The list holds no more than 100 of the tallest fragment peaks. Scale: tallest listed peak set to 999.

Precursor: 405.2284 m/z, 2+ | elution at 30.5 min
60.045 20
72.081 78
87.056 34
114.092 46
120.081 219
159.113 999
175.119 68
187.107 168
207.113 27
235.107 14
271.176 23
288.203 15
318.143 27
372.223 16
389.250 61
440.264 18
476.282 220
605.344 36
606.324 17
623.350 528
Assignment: SVFSTLR
Confidence: 0.99
Elemental formula: C36H60N10O11
Monoisotopic mass: 808.4443 Da
Mass error: -2.5 ppm
Intensity explained: 95%
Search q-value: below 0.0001
Source protein: Uncharacterized protein (SMACR_03183, A0A8S8ZYU0)
Fragment matches: a1 60.045, Imm-V 72.081, Imm-F 120.081, a2 159.113, y1 175.119, b2 187.107, internal-FS-CO 207.113, internal-FS 235.107, y2-NH3 271.176, y2 288.203, y3-NH3 372.223, y3 389.250, y4 476.282, y5-H2O 605.344, y5-NH3 606.324, y5 623.350

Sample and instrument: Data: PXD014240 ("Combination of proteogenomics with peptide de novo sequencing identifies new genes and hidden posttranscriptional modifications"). organism=Sordaria macrospora. Sample details: strain: R19027 (wild type); genotype: wild type; genome: PRJNA391581; material: mycelium; time: 7 days; medium: BMM liquid medium; method: trypsin digestion, pH 8. Proteolytic enzyme: trypsin.